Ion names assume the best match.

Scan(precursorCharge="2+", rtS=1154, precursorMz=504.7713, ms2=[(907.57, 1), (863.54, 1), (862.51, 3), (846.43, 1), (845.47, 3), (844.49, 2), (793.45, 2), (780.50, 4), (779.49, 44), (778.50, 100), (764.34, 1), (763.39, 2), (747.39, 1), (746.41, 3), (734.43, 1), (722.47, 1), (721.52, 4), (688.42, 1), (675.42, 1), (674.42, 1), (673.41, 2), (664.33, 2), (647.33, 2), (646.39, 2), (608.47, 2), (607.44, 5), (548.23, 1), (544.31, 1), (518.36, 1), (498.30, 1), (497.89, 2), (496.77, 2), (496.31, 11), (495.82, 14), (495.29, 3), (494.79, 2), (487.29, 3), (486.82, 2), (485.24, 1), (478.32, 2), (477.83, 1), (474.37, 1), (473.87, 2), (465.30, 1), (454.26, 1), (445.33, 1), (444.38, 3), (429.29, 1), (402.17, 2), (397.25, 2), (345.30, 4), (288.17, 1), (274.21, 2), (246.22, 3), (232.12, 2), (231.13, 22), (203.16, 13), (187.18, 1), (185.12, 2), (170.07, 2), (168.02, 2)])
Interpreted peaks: 246.22 y2+, 345.30 y3+, 444.38 y4+, 607.44 y5+, 721.52 y6+, 778.50 y7+, 231.13 b2+, 402.17 b4+, 763.39 b7+, 862.51 b8+, 647.33 b6-NH3+, 746.41 b7-NH3+, 844.49 b8-H2O+, 845.47 b8-NH3+, 203.16 a2+, 495.82 parent-H2O++, 445.33 y4+ M+1, 608.47 y5+ M+1, 722.47 y6+ M+1, 747.39 b7-NH3+ M+1, 764.34 b7+ M+1, 779.49 y7+ M+1, 846.43 b8-NH3+ M+1, 863.54 b8+ M+1
Best match: TEGNYVVVK
How sure: very high
Mods: none
Calculated mass: 1007.5288 Da
Error: -0.7 ppm
Intensity explained: 76%
Bonds covered: 7 of 8
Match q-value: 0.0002
Species: Bifidobacterium longum
Neutral mass: 1007.528 Da

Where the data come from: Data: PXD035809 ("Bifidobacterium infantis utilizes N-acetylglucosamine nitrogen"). Species in the dataset: Bifidobacterium longum subsp. infantis and Bifidobacterium longum subsp. infantis ATCC 15697 = JCM 1222 = DSM 20088. Sample details: strain: ATCC 15697 (UMA 272); material: cells; medium: modified MRS with L-cysteine 0.03% only; time: mid-exponential phase. The peptides result from digestion with trypsin. These spectra were measured on Orbitrap Fusion. Low-resolution MS/MS; allow 0.5 m/z on fragment masses.